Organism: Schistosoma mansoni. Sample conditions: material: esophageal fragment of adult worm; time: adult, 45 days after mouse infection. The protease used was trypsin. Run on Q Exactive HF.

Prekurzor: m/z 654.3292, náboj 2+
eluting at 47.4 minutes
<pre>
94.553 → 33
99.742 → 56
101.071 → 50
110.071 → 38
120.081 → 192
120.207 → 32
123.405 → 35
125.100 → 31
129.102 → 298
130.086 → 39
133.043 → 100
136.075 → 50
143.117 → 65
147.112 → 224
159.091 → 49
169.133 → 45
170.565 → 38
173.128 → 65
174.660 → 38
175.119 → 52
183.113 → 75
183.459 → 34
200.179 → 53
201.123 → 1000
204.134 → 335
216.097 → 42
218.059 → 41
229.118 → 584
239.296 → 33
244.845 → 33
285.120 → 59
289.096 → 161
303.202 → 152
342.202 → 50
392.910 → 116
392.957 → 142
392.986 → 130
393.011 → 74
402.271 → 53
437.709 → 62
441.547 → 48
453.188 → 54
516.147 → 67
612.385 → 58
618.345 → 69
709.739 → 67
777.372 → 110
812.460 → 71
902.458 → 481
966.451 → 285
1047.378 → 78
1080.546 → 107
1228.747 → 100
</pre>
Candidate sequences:
  DLLSNM[Oxidation]ESVVGK	firm, 99%
Theoretical neutral mass: 1306.6439 Da
Share of listed intensity explained: 56%
Backbone bonds with an ion: 7 of 11
Source protein: Caprin-1 (G4VEP8)
Organism: Schistosoma mansoni
Observed mass: 1306.644 Da
Order taken from the database: D1-L2, S4-M6, E7-S8
Ions assigned: {"y1 +K": 147.112, "y2 +G": 204.134, "y3 +V": 303.202, "y4 +V": 402.271, "y6 +ES": 618.345, "y9 +SNM[Oxidation]": 966.451, "b2 +DL": 229.118, "b3 +L": 342.202, "y1-H2O": 129.102, "y1-NH3": 130.086, "y9-CH4SO": 902.458, "a2": 201.123}